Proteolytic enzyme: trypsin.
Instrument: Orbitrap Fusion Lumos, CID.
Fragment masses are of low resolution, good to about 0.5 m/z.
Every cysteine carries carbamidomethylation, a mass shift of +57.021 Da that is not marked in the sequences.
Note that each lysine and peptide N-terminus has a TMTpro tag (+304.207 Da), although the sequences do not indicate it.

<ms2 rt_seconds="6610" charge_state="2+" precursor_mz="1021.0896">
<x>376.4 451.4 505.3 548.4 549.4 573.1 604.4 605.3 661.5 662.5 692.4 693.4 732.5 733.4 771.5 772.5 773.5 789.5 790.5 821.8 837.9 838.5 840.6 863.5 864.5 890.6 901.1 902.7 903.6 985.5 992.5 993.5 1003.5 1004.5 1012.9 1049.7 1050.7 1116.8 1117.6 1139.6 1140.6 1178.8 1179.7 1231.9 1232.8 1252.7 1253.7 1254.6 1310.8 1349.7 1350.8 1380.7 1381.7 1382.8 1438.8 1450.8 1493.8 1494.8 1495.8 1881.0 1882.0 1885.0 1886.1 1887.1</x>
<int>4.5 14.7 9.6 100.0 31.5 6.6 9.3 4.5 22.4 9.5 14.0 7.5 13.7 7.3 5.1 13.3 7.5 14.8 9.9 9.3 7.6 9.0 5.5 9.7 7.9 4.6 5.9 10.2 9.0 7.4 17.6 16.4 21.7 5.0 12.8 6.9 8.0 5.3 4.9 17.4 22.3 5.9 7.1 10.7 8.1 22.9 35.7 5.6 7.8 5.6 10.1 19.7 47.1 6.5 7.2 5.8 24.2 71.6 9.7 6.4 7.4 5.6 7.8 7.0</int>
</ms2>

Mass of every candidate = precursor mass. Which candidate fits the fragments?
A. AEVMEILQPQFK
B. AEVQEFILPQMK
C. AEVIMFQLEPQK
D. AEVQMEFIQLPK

AEVQMEFIQLPK, candidate D. Matched b and y ions per candidate: 5 for A, 5 for B, 5 for C and 17 for D.

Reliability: 0.99
Peak assignments:
548.4: y2+
549.4: y2+ iso1
1493.8: b10+
1252.7: b8+
661.5: y3+
1380.7: b9+
992.5: b6+
1139.6: b7+
789.5: y4+
451.4: y1+
732.5: b4+
772.5: y4-NH3+
1012.9: prec-NH3++
902.7: y5+
863.5: b5+
505.3: b2+
662.5: y3+ iso1
604.4: b3+
773.5: y4-NH3+ iso1
733.4: b4+ iso1
1049.7: y6+
1178.8: y7+
771.5: y4-H2O+
376.4: b1+
605.3: b3+ iso1